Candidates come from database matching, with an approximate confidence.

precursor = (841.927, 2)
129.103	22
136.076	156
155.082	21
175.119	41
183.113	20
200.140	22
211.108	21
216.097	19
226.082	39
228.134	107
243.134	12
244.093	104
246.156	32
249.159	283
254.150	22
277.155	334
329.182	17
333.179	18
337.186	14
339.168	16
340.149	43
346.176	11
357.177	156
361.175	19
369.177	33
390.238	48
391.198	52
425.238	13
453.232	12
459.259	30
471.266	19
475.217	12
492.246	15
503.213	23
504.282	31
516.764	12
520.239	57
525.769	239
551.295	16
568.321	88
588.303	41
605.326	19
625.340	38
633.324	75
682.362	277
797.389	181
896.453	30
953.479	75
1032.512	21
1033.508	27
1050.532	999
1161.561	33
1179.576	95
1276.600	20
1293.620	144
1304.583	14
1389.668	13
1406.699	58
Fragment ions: {"175.119": "y1+", "246.156": "y2+", "471.266": "y4+", "568.321": "y5+", "625.340": "y6+", "682.362": "y7+", "797.389": "y8+", "896.453": "y9+", "953.479": "y10+", "1050.532": "y11+", "525.769": "y11++", "1179.576": "y12+", "1293.620": "y13+", "1406.699": "y14+", "277.155": "b2+", "390.238": "b3+", "504.282": "b4+", "633.324": "b5+", "551.295": "y5-NH3+", "1032.512": "y11-H2O+", "1033.508": "y11-NH3+", "516.764": "y11-H2O++", "1161.561": "y12-H2O+", "1276.600": "y13-NH3+", "1389.668": "y14-NH3+", "249.159": "a2+", "605.326": "a5+", "155.082": "PG internal", "200.140": "LN-CO internal", "216.097": "NE-CO internal", "226.082": "NE-H2O internal", "228.134": "LN internal", "244.093": "NE internal", "254.150": "PGV internal", "339.168": "LNE-H2O internal", "357.177": "LNE internal", "369.177": "PGVD internal", "391.198": "YLN internal", "520.239": "YLNE internal", "136.076": "imm(Y)"}
Candidate: LYLNEPGVDGGPPQAR (confidence 99%)
PTMs: none; Elemental formula: C74H115N21O24; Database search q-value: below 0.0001; Protein's organism: Myxococcus xanthus

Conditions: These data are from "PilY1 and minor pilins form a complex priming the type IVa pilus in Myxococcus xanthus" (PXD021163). Taxonomy: Myxococcus xanthus DK 1622. Experimental condition: strain: DK1622 derivative. Enzyme used for proteolysis: trypsin. These spectra were measured on Q Exactive.